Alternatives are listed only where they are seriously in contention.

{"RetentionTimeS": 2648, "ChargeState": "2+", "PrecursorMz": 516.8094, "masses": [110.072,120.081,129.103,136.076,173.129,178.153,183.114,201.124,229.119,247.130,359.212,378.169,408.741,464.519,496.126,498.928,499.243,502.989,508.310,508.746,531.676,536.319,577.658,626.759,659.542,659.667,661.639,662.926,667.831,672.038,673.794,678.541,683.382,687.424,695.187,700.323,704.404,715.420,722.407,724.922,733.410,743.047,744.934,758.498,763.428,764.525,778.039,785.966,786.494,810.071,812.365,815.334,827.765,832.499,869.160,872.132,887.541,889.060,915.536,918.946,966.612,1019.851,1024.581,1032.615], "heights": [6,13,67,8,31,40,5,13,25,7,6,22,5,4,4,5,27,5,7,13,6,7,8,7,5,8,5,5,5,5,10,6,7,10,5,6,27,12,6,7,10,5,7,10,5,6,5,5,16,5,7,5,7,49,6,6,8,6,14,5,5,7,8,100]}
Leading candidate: SLKMKVVEV (very high)
Molecular formula: C46H85N11O13S
Share of listed intensity explained: 41%
Bond coverage: 5 of 8
Protein match: Fatty acid synthase (FASN, P49327)
Protein's organism: Homo sapiens
Measured neutral mass: 1031.604 Da
Order not shown by the fragments: S1-L2, M4-V6
Matched peaks:
1032.615: parent
832.499: y7
173.129: a2
704.404: y6
229.119: y2-H2O
786.494: b7
915.536: b8
201.124: b2
758.498: a7
687.424: b6
887.541: a8
247.130: y2
359.212: int. MKV
183.114: b2-H2O

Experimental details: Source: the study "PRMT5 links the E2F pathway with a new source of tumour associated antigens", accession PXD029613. In terms of species, the sample is from Homo sapiens. The peptides were not produced by a protease digestion step. Instrument of acquisition: Orbitrap Fusion Lumos.